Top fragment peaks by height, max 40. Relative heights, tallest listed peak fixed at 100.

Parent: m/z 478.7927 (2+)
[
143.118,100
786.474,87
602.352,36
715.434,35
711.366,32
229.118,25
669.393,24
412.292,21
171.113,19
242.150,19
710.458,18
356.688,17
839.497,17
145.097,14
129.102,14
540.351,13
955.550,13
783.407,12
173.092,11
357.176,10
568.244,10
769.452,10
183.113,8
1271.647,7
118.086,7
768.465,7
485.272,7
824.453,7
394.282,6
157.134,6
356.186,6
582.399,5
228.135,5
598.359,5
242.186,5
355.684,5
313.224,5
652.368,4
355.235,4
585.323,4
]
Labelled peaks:
| m/z | ion |
|---|---|
| 118.086 | y1 |
| 602.352 | y5 |
| 715.434 | y6 |
| 786.474 | y7 |
| 171.113 | b2 |
| 242.150 | b3 |
| 355.235 | b4 |
| 582.399 | b6 |
| 710.458 | b7 |
| 839.497 | b8 |
| 229.118 | y2-H2O |
| 357.176 | y3-H2O |
| 585.323 | y5-NH3 |
| 768.465 | y7-H2O |
| 769.452 | y7-NH3 |
| 143.118 | a2 |
| 228.135 | int. VQ |
| 242.186 | int. LK |
| 313.224 | int. ALK |
| 412.292 | int. ALKV |
| 485.272 | int. KVQE |
Suggested sequence: GLALKVQEV
How sure: 0.99
Precursor mass error: +0.6 ppm
Intensity explained: 68%
Bond coverage: 6 of 8
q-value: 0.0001
Protein match: Tensin-4 (TNS4, Q8IZW8)
Position in protein: 484-492
Species: Homo sapiens
Neutral mass: 955.571 Da

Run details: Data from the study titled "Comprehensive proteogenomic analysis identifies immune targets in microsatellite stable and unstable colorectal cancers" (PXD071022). Species: Homo sapiens. Experimental condition: material: primary tumor tissue (colon); clinical group: colorectal adenocarcinoma; extract: HLA class I peptides (W6/32 immunoprecipitation). Enzyme: none (no digestion step). The peptides were measured on Orbitrap Ascend.